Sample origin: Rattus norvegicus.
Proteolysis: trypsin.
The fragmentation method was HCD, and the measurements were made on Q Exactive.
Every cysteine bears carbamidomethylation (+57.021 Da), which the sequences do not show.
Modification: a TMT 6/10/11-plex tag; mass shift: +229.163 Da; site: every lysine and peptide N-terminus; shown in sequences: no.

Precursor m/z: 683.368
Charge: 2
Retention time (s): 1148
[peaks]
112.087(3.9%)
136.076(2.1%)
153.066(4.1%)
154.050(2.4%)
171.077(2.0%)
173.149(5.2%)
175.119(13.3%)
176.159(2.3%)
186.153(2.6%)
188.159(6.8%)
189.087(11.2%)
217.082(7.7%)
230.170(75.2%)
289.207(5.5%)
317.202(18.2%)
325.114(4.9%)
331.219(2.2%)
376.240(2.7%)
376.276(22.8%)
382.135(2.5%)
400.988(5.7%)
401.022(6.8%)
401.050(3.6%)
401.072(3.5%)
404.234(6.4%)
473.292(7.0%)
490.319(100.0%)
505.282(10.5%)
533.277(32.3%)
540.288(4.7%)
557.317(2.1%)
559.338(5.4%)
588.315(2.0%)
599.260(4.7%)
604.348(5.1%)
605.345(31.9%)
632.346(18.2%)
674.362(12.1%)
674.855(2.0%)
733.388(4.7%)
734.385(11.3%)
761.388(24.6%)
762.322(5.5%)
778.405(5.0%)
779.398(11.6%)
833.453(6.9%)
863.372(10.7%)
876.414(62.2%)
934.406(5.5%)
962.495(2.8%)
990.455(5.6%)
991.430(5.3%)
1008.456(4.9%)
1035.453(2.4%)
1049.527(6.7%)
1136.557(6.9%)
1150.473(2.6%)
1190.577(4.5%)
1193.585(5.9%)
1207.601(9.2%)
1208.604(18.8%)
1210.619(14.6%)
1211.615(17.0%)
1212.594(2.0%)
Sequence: SSEVEN(deam)NK (almost certain)
Modifications: deamidation on N6
Chemical formula: C51[13C]8H98N12[15N]2O22
Bond coverage: 7 of 7
Order not fixed by the main ion series: none
Marked peaks: 189.087 [int(SE-CO)]; 217.082 [int(SE)]; 230.170 [tag ion]; 289.207 [a1]; 317.202 [b1]; 376.240 [a2]; 376.276 [y1]; 404.234 [b2]; 473.292 [y2-NH3]; 490.319 [y2]; 505.282 [a3]; 533.277 [b3]; 588.315 [y3-NH3]; 604.348 [a4]; 605.345 [y3]; 632.346 [b4]; 674.362 [prec-H2O^2+]; 674.855 [prec-NH3^2+]; 733.388 [a5]; 734.385 [y4]; 761.388 [b5]; 833.453 [y5]; 876.414 [b6]; 962.495 [y6]; 990.455 [b7]; 1049.527 [y7]